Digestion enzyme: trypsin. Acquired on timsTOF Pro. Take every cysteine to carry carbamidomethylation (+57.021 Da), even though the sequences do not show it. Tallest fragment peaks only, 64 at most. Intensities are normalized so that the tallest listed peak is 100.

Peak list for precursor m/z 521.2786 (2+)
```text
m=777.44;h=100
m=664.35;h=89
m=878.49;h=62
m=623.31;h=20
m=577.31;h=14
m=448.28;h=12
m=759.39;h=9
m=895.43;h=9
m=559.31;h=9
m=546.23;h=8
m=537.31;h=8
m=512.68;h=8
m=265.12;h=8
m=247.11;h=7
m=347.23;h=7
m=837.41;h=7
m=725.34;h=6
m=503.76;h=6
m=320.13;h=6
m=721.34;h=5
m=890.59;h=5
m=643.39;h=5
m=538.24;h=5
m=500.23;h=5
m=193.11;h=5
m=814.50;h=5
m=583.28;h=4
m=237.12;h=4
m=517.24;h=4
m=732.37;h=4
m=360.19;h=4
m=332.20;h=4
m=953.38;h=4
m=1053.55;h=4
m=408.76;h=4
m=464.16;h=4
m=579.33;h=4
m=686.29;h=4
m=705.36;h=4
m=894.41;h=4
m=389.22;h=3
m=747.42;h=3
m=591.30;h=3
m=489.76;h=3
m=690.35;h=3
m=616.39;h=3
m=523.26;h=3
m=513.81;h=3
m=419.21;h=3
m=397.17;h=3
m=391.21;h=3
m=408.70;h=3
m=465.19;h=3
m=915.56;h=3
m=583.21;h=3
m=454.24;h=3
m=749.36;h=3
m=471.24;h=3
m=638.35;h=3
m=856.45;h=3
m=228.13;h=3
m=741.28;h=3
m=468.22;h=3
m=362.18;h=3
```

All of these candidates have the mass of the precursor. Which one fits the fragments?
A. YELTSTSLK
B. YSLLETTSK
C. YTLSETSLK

C = YTLSETSLK. Count of matched b and y ions: 4 for A, 2 for B and 9 for C.

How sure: 99%
Assignments: b2-H2O (247.11) | b2 (265.12) | y3 (347.23) | b3-H2O (360.19) | y7^2+ (389.22) | y4 (448.28) | y5-H2O (559.31) | y5 (577.31) | y6 (664.35) | y7 (777.44) | y8 (878.49) | b8 (895.43)